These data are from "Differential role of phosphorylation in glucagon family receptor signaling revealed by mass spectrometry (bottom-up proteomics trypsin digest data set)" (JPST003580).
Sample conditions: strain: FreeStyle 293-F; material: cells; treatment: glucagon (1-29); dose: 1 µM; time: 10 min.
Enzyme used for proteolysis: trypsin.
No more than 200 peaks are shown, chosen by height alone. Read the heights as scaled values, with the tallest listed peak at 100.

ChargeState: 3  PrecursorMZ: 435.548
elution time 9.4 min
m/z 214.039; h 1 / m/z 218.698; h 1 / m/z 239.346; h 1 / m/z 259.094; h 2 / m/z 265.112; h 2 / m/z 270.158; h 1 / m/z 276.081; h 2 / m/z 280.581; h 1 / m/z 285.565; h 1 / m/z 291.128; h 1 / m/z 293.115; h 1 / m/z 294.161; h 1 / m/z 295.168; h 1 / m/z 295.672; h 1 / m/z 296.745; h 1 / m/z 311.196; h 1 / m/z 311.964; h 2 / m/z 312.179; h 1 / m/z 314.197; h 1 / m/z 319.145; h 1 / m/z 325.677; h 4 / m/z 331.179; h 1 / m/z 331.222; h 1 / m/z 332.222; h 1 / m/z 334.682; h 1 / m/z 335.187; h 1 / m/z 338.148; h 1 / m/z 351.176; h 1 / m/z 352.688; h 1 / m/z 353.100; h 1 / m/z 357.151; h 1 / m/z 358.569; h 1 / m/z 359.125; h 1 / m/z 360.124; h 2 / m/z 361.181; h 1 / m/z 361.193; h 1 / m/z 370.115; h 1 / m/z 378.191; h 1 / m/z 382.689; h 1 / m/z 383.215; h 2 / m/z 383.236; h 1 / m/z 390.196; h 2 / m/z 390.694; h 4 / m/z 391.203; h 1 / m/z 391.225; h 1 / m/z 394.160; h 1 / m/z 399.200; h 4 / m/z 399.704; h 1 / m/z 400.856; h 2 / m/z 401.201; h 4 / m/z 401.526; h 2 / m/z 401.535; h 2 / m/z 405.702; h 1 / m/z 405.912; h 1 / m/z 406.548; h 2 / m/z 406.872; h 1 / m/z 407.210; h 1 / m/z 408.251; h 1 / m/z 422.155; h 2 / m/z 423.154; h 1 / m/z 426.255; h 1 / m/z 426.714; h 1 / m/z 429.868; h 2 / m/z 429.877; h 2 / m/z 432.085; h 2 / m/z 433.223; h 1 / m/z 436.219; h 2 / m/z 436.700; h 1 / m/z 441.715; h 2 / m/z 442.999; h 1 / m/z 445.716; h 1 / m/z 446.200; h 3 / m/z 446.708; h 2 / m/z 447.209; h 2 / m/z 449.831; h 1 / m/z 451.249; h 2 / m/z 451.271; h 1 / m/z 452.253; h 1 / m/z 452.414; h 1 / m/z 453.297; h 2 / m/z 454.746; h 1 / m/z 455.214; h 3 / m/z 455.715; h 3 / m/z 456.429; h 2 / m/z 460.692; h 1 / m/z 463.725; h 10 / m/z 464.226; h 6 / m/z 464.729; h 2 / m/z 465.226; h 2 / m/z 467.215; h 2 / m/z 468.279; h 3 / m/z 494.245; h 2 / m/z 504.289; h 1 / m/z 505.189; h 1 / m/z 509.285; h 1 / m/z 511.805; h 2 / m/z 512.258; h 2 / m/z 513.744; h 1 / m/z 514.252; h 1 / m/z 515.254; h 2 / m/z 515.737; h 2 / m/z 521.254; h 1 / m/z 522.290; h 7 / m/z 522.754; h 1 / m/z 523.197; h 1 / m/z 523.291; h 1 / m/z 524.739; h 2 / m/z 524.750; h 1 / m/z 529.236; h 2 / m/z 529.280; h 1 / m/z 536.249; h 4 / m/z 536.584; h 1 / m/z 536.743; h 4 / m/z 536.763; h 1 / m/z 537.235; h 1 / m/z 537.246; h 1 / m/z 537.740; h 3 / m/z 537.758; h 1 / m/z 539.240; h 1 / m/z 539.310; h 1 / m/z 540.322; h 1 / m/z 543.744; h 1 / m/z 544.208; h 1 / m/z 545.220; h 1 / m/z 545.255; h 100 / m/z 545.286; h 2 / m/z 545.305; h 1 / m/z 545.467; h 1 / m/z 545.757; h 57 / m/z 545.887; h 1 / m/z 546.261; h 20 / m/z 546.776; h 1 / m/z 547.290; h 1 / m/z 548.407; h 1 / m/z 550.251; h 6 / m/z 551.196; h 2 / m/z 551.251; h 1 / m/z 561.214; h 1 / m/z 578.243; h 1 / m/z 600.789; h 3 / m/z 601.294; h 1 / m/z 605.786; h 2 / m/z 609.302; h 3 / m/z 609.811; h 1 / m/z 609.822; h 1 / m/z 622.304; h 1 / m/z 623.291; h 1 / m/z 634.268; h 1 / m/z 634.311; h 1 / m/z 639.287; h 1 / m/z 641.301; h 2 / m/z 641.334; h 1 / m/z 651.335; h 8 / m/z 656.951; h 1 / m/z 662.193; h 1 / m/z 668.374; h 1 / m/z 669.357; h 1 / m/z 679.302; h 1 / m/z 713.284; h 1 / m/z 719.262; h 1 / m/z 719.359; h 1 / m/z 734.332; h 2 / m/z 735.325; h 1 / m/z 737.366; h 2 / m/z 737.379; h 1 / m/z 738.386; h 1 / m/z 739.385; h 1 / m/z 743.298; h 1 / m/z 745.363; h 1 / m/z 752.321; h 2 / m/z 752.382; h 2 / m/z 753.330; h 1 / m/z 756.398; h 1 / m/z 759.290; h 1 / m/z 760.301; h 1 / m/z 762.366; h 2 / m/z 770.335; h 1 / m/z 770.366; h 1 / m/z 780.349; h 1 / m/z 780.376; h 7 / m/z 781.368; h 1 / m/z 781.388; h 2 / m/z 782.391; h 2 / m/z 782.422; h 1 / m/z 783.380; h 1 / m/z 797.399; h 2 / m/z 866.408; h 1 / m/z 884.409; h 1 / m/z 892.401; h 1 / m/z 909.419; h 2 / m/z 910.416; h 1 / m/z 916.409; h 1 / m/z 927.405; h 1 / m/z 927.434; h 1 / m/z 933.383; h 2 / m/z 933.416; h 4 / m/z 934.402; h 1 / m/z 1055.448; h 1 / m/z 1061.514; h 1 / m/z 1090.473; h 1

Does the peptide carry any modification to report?
No modification to report.

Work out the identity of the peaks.
mz,ion
331.222,y2+
468.279,y3+
539.310,y4+
270.158,y4++
334.682,y5++
797.399,y6+
399.200,y6++
463.725,y7++
545.255,y8++
609.302,y9++
319.145,b5++
314.197,y2-NH3+
451.249,y3-NH3+
522.290,y4-NH3+
651.335,y5-NH3+
325.677,y5-H2O++
780.376,y6-NH3+
390.196,y6-H2O++
390.694,y6-NH3++
909.419,y7-NH3+
455.214,y7-NH3++
536.249,y8-H2O++
536.743,y8-NH3++
600.789,y9-NH3++
429.877,precursor-NH3+++
293.115,internal YE
422.155,internal YEE
494.245,internal EAHR
550.251,internal KYEE
551.196,internal YEEE
335.187,y5++ M+1
399.704,y6++ M+1
452.253,y3-NH3+ M+1
455.715,y7-NH3++ M+1
464.226,y7++ M+1
464.729,y7++ M+2
523.291,y4-NH3+ M+1
537.246,y8-NH3++ M+1
551.251,internal KYEE M+1
601.294,y9-NH3++ M+1
910.416,y7-NH3+ M+1

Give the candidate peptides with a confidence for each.
SKYEEEAHRR (confidence 99%)

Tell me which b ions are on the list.
b5.

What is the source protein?
Keratin, type II cytoskeletal 78 (KRT78, Q8N1N4), residues 199 to 208.

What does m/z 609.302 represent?
The peak at m/z 609.302 belongs to y9++, i.e. the last 9 residues (KYEEEAHRR), charge 2+.

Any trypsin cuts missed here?
2, C-terminal to K2 and R9.